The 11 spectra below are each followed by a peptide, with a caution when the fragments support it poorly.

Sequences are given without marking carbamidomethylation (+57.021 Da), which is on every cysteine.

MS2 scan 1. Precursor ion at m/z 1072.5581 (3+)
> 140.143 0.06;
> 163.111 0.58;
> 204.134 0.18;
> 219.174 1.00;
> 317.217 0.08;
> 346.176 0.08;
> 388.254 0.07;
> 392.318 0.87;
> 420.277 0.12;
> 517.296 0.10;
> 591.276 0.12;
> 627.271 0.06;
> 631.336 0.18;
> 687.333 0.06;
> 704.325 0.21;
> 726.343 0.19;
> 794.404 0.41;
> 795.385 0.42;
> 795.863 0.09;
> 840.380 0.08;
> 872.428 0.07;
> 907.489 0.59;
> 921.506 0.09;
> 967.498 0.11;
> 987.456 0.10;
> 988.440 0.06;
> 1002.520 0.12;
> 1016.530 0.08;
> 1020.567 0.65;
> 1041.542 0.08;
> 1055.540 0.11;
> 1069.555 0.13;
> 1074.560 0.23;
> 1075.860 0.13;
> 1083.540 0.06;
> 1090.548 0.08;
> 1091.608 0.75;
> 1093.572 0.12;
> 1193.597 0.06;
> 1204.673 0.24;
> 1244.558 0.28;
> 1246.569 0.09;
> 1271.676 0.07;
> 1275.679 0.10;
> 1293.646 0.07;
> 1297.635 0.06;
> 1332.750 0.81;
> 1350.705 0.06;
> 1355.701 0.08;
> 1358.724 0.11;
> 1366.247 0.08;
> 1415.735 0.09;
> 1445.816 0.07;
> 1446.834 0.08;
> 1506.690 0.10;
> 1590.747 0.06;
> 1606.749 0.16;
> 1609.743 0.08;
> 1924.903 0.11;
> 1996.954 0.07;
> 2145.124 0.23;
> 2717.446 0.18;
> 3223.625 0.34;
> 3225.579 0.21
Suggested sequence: not identified

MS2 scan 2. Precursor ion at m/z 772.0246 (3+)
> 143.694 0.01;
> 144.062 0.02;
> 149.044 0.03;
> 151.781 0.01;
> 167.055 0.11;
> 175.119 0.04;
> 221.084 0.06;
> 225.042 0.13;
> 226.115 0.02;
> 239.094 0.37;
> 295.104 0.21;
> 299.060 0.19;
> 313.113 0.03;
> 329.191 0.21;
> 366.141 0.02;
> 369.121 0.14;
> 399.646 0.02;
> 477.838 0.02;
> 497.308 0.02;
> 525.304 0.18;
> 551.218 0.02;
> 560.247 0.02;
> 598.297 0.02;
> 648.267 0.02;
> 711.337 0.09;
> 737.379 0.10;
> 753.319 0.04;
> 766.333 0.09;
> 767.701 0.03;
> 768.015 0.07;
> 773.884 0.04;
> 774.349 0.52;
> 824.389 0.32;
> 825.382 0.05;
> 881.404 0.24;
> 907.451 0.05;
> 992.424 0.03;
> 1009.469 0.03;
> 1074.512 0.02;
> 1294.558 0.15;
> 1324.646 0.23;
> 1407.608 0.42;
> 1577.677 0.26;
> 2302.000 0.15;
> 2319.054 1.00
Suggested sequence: APKDIPDP(ox)GP(ox)P(ox)GDQGP(ox)P(ox)GPDGPR (70%); alternatively anything else (30%)
Assigned peaks:
* 175.119 = y1
* 329.191 = y3
* 497.308 = a5
* 525.304 = b5
* 598.297 = y6
* 711.337 = y7
* 737.379 = b7
* 824.389 = y8
* 881.404 = y9
* 907.451 = b9
* 992.424 = y10-NH3
* 1009.469 = y10
* 1294.558 = y13
* 1407.608 = y14
* 1577.677 = y16

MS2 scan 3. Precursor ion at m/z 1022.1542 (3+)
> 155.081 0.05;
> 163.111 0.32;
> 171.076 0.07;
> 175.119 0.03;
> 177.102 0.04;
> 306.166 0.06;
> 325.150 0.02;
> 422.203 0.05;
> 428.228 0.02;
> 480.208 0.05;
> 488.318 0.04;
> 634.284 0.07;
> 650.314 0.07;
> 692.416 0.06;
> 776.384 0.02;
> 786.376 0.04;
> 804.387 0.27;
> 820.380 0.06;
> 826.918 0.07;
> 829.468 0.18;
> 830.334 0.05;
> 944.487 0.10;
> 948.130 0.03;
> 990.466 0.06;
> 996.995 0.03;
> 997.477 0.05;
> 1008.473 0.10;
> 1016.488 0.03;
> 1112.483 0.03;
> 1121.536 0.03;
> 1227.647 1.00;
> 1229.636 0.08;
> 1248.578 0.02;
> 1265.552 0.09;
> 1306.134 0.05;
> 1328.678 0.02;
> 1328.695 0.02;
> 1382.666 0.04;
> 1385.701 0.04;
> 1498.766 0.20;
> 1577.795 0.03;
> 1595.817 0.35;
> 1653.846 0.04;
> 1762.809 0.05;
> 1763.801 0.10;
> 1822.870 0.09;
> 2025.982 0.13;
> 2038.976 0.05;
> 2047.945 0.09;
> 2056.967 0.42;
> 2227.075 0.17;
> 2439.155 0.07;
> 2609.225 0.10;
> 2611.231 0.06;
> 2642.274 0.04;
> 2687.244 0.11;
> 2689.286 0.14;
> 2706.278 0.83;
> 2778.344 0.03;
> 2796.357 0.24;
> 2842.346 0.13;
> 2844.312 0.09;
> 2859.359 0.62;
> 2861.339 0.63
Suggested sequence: GFPGPP(ox)GPDGLP(ox)GSM(ox)GPP(ox)GTPSVDHGFLVTR (60%); alternatively GFP(ox)GPPGPDGLP(ox)GSM(ox)GPP(ox)GTPSVDHGFLVTR (10%); alternatively anything else (30%)
Positional isomers that this scan does not fully resolve.
Assigned peaks (first sequence):
* 155.081 = int(PG)
* 171.076 = int(P(ox)G)
* 175.119 = y1
* 177.102 = a2
* 325.150 = int(GPP(ox)G)
* 422.203 = int(PGPP(ox)G)
* 480.208 = int(PP(ox)GPD)
* 488.318 = y4
* 692.416 = y6
* 826.918 = y16++
* 829.468 = y7
* 944.487 = y8
* 990.466 = b11-H2O
* 1008.473 = b11
* 1016.488 = precursor-NH3+++
* 1121.536 = b12
* 1227.647 = y11
* 1248.578 = y25++
* 1328.695 = y12
* 1385.701 = y13
* 1498.766 = y14
* 1577.795 = y15-H2O
* 1595.817 = y15
* 2038.976 = y20-H2O
* 2056.967 = y20
* 2227.075 = y22
* 2439.155 = y24
* 2609.225 = y26
* 2642.274 = y27-CH4SO
* 2689.286 = y27-NH3
* 2706.278 = y27
* 2796.357 = y29-CH4SO
* 2842.346 = y29-H2O

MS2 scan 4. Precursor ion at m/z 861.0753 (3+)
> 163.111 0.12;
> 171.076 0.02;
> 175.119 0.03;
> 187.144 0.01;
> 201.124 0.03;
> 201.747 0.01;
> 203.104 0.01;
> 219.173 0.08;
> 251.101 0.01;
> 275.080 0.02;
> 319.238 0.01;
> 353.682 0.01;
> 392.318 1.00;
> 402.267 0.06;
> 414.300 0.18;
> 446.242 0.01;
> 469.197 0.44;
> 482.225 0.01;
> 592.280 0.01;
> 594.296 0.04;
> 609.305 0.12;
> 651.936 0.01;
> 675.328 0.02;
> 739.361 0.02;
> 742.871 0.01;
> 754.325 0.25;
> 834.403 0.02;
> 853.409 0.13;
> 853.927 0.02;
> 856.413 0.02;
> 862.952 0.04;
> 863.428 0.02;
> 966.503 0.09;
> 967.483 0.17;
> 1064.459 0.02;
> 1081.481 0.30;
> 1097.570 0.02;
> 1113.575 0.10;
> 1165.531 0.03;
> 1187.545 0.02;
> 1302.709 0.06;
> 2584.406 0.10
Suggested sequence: K(me)FSTMPFLFCNINNVCNFASR (30%); alternatively anything else (70%)
Assigned peaks:
* 175.119 = y1
* 353.682 = b6++
* 592.280 = b5-NH3
* 594.296 = y5
* 609.305 = b5
* 754.325 = y6
* 966.503 = b8
* 1064.459 = y9-NH3
* 1081.481 = y9
* 1113.575 = b9

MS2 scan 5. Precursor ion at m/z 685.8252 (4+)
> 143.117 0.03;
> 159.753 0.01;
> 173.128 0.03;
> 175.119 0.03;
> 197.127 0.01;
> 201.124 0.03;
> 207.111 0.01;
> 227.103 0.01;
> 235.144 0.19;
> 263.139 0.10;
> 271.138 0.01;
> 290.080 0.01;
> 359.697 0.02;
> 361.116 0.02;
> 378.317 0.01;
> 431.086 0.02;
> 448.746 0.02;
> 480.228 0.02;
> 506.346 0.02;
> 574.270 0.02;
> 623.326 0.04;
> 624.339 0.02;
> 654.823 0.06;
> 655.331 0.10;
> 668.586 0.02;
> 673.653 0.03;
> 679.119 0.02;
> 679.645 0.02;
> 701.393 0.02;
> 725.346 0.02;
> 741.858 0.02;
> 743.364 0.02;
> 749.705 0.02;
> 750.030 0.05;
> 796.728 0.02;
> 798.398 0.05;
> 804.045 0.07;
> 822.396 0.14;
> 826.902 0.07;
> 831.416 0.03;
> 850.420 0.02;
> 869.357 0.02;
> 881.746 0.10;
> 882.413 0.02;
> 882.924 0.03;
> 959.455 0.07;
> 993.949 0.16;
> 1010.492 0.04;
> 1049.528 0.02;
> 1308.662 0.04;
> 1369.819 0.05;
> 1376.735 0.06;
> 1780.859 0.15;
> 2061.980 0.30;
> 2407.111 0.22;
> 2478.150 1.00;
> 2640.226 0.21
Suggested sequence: VYACEVTHQGLSSPVTK(me)SFNRGEC (35%); alternatively anything else (65%)
Assigned peaks:
* 173.128 = int(VT-CO)
* 197.127 = int(PV)
* 201.124 = int(VT)
* 235.144 = a2
* 263.139 = b2
* 290.080 = y2-H2O
* 361.116 = int(ACE)
* 654.823 = y11++
* 673.653 = y18+++
* 741.858 = y13++
* 749.705 = y20+++
* 798.398 = y14++
* 826.902 = y15++
* 869.357 = y7
* 882.413 = y16-NH3++
* 959.455 = y17++
* 1308.662 = y11
* 1780.859 = y16
* 2407.111 = y21
* 2478.150 = y22

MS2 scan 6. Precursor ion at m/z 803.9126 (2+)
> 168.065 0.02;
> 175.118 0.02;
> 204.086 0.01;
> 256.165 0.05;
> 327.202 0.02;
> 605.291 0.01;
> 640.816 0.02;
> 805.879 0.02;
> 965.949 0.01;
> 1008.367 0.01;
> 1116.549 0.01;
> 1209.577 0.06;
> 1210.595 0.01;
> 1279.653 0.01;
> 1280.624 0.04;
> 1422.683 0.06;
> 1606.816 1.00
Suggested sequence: unknown

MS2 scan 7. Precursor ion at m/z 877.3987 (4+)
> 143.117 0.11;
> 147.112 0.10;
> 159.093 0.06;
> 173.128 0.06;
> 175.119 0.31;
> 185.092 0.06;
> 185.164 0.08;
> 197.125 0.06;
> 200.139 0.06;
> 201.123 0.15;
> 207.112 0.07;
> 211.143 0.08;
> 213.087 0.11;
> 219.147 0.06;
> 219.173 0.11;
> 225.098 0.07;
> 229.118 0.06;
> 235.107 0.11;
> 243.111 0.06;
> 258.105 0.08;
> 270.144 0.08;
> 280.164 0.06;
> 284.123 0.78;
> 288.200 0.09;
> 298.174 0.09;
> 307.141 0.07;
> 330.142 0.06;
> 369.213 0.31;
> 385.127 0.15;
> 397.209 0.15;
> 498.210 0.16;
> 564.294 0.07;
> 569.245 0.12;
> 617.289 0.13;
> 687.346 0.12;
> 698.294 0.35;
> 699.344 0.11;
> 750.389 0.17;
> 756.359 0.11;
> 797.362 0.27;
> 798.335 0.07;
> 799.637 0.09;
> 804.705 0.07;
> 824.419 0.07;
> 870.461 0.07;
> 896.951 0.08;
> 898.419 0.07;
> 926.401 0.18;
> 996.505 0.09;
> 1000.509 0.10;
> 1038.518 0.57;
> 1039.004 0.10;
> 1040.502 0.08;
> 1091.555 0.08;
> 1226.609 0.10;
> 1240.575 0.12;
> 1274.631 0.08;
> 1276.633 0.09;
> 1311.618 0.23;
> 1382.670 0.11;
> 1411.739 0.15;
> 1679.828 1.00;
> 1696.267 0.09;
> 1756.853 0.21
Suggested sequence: SHCIAEVENDEM(ox)PADLPSLAADFVESK(me)DVCK (65%); alternatively SHCIAEVENDEM(ox)PADLPSLAADFVESKD(me)VCK (20%); alternatively anything else (15%)
Positional isomers that this scan does not fully resolve.
Assigned peaks (first sequence):
* 147.112 = y1
* 173.128 = int(SL-CO)
* 185.092 = int(PS)
* 201.123 = int(SL)
* 211.143 = int(LP)
* 225.098 = b2
* 229.118 = int(EV)
* 280.164 = int(LPS-H2O)
* 284.123 = int(PAD)
* 298.174 = int(LPS)
* 307.141 = y2
* 369.213 = int(PSLA)
* 385.127 = b3
* 397.209 = int(PADL)
* 498.210 = b4
* 569.245 = b5
* 698.294 = b6
* 750.389 = y6
* 797.362 = b7
* 896.951 = y16++
* 926.401 = b8
* 1038.518 = y19++
* 1240.575 = y10
* 1311.618 = y11
* 1382.670 = y12
* 1679.828 = y15

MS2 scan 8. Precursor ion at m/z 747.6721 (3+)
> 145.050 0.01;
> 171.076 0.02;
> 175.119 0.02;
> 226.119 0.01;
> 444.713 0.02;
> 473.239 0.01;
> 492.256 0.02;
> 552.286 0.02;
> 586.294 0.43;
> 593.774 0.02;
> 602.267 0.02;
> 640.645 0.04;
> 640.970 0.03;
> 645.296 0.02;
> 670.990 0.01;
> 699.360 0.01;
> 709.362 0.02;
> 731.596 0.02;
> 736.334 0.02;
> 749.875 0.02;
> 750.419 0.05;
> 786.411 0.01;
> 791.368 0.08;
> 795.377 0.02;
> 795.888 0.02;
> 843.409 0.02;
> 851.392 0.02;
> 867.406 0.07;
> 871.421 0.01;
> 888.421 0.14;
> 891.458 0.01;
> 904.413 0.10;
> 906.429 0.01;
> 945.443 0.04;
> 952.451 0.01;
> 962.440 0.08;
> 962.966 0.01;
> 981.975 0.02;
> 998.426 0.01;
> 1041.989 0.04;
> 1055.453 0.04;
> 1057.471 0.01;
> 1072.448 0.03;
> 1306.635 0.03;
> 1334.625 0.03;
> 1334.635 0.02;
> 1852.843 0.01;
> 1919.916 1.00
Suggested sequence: RGPP(ox)GAP(ox)GEM(ox)GP(ox)QGPP(ox)GEP(ox)GFR (35%); alternatively anything else (65%)
Assigned peaks:
* 175.119 = y1
* 444.713 = y8++
* 492.256 = y4
* 552.286 = b6
* 593.774 = y11++
* 791.368 = y7
* 851.392 = b9
* 888.421 = y8
* 945.443 = y9
* 998.426 = b10
* 1055.453 = b11

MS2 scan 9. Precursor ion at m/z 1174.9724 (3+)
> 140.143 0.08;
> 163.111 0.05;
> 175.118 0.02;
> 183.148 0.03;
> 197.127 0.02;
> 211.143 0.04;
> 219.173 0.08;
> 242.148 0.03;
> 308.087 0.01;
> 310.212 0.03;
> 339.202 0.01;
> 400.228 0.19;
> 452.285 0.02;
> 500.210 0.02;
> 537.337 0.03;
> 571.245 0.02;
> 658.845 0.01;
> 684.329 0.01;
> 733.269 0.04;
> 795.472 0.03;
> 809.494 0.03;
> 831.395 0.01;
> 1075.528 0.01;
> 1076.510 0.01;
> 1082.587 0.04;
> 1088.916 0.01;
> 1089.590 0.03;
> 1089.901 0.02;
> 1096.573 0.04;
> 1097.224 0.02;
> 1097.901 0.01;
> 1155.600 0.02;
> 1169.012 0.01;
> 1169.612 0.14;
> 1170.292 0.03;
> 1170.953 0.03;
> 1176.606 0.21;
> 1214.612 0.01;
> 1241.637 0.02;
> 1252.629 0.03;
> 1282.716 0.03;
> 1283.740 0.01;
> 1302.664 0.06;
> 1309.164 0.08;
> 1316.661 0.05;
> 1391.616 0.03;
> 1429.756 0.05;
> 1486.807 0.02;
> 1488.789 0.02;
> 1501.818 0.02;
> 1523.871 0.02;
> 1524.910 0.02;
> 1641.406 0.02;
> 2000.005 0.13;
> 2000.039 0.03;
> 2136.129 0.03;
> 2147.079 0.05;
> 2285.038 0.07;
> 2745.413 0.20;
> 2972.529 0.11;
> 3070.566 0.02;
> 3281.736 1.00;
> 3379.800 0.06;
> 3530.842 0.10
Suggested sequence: AAVPIVNLKDELLFPSWEALFSGSEGPLK(me)PGAR (35%); alternatively anything else (65%)
Assigned peaks:
* 175.118 = y1
* 183.148 = int(PI-CO)
* 197.127 = int(VP)
* 211.143 = int(PI)
* 242.148 = b3
* 310.212 = int(VPI)
* 339.202 = b4
* 400.228 = y4
* 452.285 = b5
* 500.210 = int(PSWE)
* 537.337 = int(PIVNL)
* 571.245 = int(PSWEA)
* 658.845 = y13++
* 684.329 = int(PSWEAL)
* 809.494 = y8
* 1082.587 = y11
* 1169.612 = y12
* 1309.164 = y24++
* 1429.756 = y14
* 1523.871 = b14
* 2000.005 = y19
* 2147.079 = y20
* 2745.413 = y25
* 2972.529 = y27
* 3281.736 = y30

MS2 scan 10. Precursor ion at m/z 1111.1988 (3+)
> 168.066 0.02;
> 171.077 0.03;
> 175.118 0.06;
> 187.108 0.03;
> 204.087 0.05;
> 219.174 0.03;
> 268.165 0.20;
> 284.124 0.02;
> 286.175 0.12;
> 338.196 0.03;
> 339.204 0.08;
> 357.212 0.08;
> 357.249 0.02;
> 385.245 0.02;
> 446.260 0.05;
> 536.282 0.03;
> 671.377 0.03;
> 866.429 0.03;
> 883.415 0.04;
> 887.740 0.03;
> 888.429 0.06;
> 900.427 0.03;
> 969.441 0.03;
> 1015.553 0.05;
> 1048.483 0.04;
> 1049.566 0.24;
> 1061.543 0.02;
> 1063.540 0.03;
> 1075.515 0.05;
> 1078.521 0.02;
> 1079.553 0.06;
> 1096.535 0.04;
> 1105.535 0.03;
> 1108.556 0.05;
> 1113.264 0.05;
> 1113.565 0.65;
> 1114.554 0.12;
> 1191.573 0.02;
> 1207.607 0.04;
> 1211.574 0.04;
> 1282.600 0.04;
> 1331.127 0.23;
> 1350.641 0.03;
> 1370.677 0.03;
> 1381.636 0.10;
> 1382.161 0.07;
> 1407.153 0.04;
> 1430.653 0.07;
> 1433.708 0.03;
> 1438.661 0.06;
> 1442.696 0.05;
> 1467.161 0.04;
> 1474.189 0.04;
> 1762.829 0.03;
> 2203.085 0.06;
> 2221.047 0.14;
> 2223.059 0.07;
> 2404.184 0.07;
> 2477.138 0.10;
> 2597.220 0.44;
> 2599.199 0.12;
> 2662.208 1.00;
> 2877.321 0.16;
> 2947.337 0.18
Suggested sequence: VSVVANTPSGPVEAFDFDEYQPEM(ox)LEK(me)FR (20%); alternatively VSVVANTPSGPVEAFDFDEYQPEM(ox)LE(me)KFR (5%); alternatively VSVVANTPSGPVEAFDFDEYQPE(me)M(ox)LEKFR (5%); alternatively anything else (70%)
Positional isomers that this scan does not fully resolve.
Assigned peaks (first sequence):
* 175.118 = y1
* 187.108 = b2
* 268.165 = b3-H2O
* 286.175 = b3
* 357.212 = int(SVVA)
* 357.249 = a4
* 385.245 = b4
* 671.377 = b7
* 1015.553 = y8-CH4SO
* 1061.543 = y8-H2O
* 1079.553 = y8
* 1105.535 = precursor-NH3+++
* 1207.607 = y9
* 1282.600 = y21++
* 1331.127 = y22++
* 1370.677 = y10
* 1381.636 = y23++
* 1438.661 = y24++
* 1474.189 = y25++
* 2477.138 = y20
* 2597.220 = y22-CH4SO
* 2947.337 = y25

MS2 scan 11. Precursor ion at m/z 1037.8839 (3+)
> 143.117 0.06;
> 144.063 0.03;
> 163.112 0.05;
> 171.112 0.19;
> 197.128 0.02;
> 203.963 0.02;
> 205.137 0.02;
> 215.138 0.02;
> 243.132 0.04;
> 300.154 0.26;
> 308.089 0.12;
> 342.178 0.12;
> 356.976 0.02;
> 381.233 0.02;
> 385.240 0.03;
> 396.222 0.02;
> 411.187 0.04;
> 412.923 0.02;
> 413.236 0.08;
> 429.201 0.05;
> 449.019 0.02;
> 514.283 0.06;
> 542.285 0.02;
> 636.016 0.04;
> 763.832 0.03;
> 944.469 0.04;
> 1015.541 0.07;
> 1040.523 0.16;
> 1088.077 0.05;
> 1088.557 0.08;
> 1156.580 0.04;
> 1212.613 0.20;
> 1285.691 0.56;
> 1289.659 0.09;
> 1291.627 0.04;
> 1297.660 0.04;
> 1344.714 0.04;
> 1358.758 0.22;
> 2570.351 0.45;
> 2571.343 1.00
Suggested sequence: unidentified

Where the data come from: The sample derives from Homo sapiens. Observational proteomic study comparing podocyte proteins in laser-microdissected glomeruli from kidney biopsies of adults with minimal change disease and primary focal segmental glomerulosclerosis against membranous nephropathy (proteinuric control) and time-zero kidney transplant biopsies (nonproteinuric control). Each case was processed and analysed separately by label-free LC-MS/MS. The digesting enzyme was trypsin. Data acquired on Q Exactive.